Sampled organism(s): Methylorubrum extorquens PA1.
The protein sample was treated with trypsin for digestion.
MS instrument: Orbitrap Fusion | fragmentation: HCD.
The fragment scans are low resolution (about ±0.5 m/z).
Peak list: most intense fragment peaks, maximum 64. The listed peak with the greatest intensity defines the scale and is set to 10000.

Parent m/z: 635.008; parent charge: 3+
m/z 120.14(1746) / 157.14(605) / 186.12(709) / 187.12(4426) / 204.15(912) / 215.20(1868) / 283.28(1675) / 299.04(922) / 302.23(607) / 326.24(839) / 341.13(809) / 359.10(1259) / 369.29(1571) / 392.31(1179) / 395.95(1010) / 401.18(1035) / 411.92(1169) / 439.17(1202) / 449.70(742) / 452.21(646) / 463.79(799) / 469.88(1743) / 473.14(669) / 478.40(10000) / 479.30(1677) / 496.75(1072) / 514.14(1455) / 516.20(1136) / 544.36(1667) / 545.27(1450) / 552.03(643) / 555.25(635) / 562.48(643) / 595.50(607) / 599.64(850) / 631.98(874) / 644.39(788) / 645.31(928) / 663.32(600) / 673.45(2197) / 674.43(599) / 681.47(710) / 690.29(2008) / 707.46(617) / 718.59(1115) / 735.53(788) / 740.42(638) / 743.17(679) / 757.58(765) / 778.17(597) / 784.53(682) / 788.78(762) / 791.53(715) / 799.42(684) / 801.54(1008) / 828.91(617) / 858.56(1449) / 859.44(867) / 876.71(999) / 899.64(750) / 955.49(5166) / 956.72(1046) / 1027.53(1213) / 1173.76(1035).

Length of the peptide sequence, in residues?
Residue count: 18.

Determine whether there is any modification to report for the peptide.
Negative.

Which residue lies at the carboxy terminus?
Arginine (R)

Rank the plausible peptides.
TLPSAIFFAPGQEAQIGR
How sure: 99%

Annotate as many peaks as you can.
  478.40 y9²⁺
  955.49 y9
  187.12 a2
  673.45 y6
  215.20 b2
  120.14 immonium F
  544.36 y5
  514.14 y10²⁺
  858.56 y8
  1027.53 b10-H2O
  1173.76 y11
  401.18 y7²⁺
  801.54 y7
  859.44 y8 M+1
  784.53 y7-NH3
  473.14 y4
  452.21 b5-H2O
  552.03 b11²⁺
  157.14 y1-H2O
  674.43 y6 M+1

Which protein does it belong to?
Hsp70 family protein (KEC54_01130, A0AAX3WI03), residues 34 to 51 (other genes whose proteins hold it: 2).

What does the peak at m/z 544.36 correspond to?
Assignment for m/z 544.36: y5, i.e. the last 5 residues (AQIGR), charge 1+.

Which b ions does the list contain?
b2 and b11.